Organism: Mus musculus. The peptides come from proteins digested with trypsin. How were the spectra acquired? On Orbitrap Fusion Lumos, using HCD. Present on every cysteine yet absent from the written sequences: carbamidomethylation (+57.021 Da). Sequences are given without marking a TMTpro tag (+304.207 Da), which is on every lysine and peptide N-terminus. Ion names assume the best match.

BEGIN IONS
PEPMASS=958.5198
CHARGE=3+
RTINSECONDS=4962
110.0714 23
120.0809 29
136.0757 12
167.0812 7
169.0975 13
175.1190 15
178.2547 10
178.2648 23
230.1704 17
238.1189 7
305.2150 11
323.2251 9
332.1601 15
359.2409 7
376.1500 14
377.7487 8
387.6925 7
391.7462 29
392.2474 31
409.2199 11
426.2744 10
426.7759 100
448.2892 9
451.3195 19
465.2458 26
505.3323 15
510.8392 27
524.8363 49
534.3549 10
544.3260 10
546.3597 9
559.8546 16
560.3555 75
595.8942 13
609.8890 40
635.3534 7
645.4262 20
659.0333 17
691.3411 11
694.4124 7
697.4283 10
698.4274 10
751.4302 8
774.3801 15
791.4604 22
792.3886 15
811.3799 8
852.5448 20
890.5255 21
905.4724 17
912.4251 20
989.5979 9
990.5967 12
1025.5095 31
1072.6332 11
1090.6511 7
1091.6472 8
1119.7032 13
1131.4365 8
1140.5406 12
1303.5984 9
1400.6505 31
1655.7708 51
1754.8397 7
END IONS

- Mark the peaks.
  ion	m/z
y1	175.1190
y3	409.2199
y6	811.3799
y7	912.4251
y8	1025.5095
y9	1140.5406
y10	1303.5984
y11	1400.6505
y14	1655.7708
y15	1754.8397
b2	852.5448
b2²⁺	426.7759
b4²⁺	524.8363
b5	1119.7032
b5²⁺	560.3555
b6²⁺	609.8890
internal AP	169.0975
internal APY	332.1601
internal PYD	376.1500
immonium F	120.0809
immonium Y	136.0757
whole tag	305.2150

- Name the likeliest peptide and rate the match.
  KDPVAVPSAPYDITCLESFR (prob. 0.99)

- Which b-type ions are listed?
  b2, b4, b5 and b6.

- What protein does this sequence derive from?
  Myomesin-1 (Myom1, Q62234), residues 910 to 929.

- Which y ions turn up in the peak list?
  y1, y3, y6, y7, y8, y9, y10, y11, y14 and y15.

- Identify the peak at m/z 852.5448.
  You are looking at b2 at m/z 852.5448, which corresponds to the first 2 residues (KD), charge 1+.